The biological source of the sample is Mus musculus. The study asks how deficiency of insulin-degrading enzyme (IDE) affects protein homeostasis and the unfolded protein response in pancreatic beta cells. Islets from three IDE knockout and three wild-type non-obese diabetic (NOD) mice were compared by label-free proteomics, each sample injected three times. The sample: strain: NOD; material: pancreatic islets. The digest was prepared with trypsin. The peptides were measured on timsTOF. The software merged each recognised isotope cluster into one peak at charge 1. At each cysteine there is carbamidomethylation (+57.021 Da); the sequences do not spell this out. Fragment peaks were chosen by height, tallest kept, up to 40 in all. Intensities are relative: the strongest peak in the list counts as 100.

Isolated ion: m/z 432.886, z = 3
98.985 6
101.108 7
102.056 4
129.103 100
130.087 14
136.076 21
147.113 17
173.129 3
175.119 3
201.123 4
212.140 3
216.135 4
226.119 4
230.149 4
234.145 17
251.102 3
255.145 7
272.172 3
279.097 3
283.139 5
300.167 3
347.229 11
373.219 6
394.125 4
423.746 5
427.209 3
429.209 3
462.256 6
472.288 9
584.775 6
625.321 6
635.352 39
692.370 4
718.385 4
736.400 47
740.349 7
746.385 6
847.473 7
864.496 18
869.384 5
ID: KGNKEDYDLSK
Reliability: confident
Next best: none found
Mods: none
Calculated monoisotopic mass: 1295.6357 Da
Matched intensity: 57%
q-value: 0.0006
Species: Mus musculus
Residues whose order the peaks leave open: G2-N3
Fragment ions:
ion	m/z
y1-H2O	129.103
imm. Y	136.076
y1	147.113
y2	234.145
y1-NH3	130.087
y3	347.229
y6	740.349
a1	101.108
y4	462.256
y5	625.321
y10^2	584.775
b3-NH3	283.139
y7	869.384
imm. E	102.056
y2-H2O	216.135
int(DYD)	394.125
parent-NH3^3	427.209
a3	272.172
int(GNKE)	429.209
b3	300.167